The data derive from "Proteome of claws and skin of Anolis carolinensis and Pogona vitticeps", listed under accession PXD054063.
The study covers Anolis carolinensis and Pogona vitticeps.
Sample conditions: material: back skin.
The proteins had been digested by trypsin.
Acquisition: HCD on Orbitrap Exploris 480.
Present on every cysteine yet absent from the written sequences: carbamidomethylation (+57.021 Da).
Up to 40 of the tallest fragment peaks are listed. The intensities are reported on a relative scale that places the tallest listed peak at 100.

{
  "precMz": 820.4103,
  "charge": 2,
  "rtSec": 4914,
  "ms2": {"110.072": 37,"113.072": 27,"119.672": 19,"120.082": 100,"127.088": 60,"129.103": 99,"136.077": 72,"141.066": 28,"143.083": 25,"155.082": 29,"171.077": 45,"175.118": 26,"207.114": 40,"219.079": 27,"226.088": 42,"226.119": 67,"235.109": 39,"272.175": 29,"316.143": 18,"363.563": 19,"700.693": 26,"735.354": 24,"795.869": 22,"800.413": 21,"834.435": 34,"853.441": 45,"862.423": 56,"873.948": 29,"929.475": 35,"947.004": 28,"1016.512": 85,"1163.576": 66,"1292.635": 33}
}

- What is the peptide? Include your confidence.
  SFLEFSEDSVQVPR - 0.99

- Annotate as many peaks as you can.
  - imm(F), 120.082
- y9, 1016.512
- y10, 1163.576
- a2, 207.114
- b2, 235.109
- y8, 929.475
- y11, 1292.635
- y2, 272.175
- y1, 175.118
- y7, 800.413